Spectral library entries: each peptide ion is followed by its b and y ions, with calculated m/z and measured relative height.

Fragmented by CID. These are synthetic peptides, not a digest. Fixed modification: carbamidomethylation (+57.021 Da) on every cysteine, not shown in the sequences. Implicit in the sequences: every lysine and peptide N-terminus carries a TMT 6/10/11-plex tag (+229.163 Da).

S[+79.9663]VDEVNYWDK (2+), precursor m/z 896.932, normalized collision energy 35
• 376.276 -> I=56 [y1]
• 397.169 -> I=7 [b1]
• 477.748 -> I=2 [y5^2]
• 491.303 -> I=9 [y2]
• 496.237 -> I=19 [b2]
• 527.282 -> I=1 [y6^2]
• 591.803 -> I=1 [y7^2]
• 611.264 -> I=26 [b3]
• 677.382 -> I=15 [y3]
• 740.307 -> I=15 [b4]
• 839.375 -> I=100 [b5]
• 840.445 -> I=36 [y4]
• 953.418 -> I=8 [b6]
• 954.488 -> I=30 [y5]
• 1053.557 -> I=19 [y6]
• 1116.481 -> I=8 [b7]
• 1182.599 -> I=42 [y7]
• 1297.626 -> I=13 [y8]
• 1302.561 -> I=4 [b8]
• 1396.695 -> I=8 [y9]
• 1417.587 -> I=22 [b9]

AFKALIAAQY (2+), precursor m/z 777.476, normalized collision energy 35
• 301.207 -> I=2 [b1]
• 310.140 -> I=8 [y2]
• 448.276 -> I=2 [b2]
• 495.331 -> I=39 [b5^2]
• 551.873 -> I=58 [b6^2]
• 565.298 -> I=7 [y5]
• 587.392 -> I=69 [b7^2]
• 622.910 -> I=73 [b8^2]
• 678.382 -> I=100 [y6]
• 686.939 -> I=99 [b9^2]
• 749.419 -> I=4 [y7]
• 805.534 -> I=3 [b3]
• 876.571 -> I=4 [b4]
• 989.655 -> I=10 [b5]
• 1102.739 -> I=11 [b6]
• 1106.677 -> I=2 [y8]
• 1173.776 -> I=8 [b7]
• 1244.813 -> I=9 [b8]
• 1253.745 -> I=2 [y9]

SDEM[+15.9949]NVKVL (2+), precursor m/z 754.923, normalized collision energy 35
• 231.170 -> I=1 [y2]
• 317.202 -> I=7 [b1]
• 401.273 -> I=3 [y5^2]
• 432.229 -> I=52 [b2]
• 474.791 -> I=2 [y6^2]
• 561.272 -> I=22 [b3]
• 588.428 -> I=27 [y3]
• 596.826 -> I=16 [y8^2]
• 639.842 -> I=74 [b7^2]
• 687.497 -> I=30 [y4]
• 689.376 -> I=100 [b8^2]
• 708.307 -> I=11 [b4]
• 801.540 -> I=15 [y5]
• 822.350 -> I=7 [b5]
• 921.419 -> I=12 [b6]
• 948.575 -> I=11 [y6]
• 1077.618 -> I=27 [y7]
• 1192.645 -> I=4 [y8]

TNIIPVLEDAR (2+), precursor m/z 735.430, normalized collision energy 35
• 246.156 -> I=63 [y2]
• 331.218 -> I=8 [b1]
• 361.183 -> I=8 [y3]
• 445.261 -> I=22 [b2]
• 490.226 -> I=1 [y4]
• 558.345 -> I=57 [b3]
• 603.310 -> I=3 [y5]
• 671.429 -> I=100 [b4]
• 702.378 -> I=2 [y6]
• 768.482 -> I=2 [b5]
• 799.431 -> I=67 [y7]
• 867.550 -> I=17 [b6]
• 912.515 -> I=27 [y8]
• 980.634 -> I=9 [b7]
• 1025.599 -> I=10 [y9]
• 1109.677 -> I=12 [b8]
• 1139.642 -> I=17 [y10]
• 1224.704 -> I=92 [b9]
• 1295.741 -> I=5 [b10]

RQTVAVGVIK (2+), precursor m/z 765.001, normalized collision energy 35
• 376.276 -> I=100 [y1]
• 386.271 -> I=30 [b1]
• 393.245 -> I=2 [b5^2]
• 442.779 -> I=2 [b6^2]
• 471.290 -> I=15 [b7^2]
• 489.360 -> I=60 [y2]
• 514.330 -> I=5 [b2]
• 520.824 -> I=23 [b8^2]
• 577.366 -> I=11 [b9^2]
• 588.428 -> I=13 [y3]
• 615.378 -> I=6 [b3]
• 645.450 -> I=81 [y4]
• 714.446 -> I=16 [b4]
• 744.518 -> I=79 [y5]
• 785.483 -> I=20 [b5]
• 815.555 -> I=39 [y6]
• 884.552 -> I=39 [b6]
• 914.624 -> I=19 [y7]
• 941.573 -> I=18 [b7]
• 1015.671 -> I=20 [y8]
• 1040.641 -> I=46 [b8]
• 1143.730 -> I=53 [y9]
• 1153.725 -> I=77 [b9]

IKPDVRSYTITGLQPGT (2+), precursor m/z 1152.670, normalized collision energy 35
• 700.512 -> I=18 [b2]
• 759.956 -> I=2 [b9^2]
• 802.918 -> I=1 [y15^2]
• 816.498 -> I=2 [b10^2]
• 867.022 -> I=3 [b11^2]
• 887.483 -> I=3 [y9]
• 895.532 -> I=7 [b12^2]
• 912.592 -> I=79 [b4]
• 952.074 -> I=21 [b13^2]
• 981.547 -> I=4 [y16^2]
• 1011.660 -> I=1 [b5]
• 1016.104 -> I=100 [b14^2]
• 1064.630 -> I=2 [b15^2]
• 1093.141 -> I=9 [b16^2]
• 1167.761 -> I=1 [b6]
• 1293.680 -> I=2 [y12]
• 1392.748 -> I=63 [y13]
• 1417.857 -> I=1 [b8]
• 1604.828 -> I=11 [y15]
• 1631.989 -> I=2 [b10]
• 1733.036 -> I=1 [b11]
• 1903.142 -> I=3 [b13]
• 1962.086 -> I=2 [y16]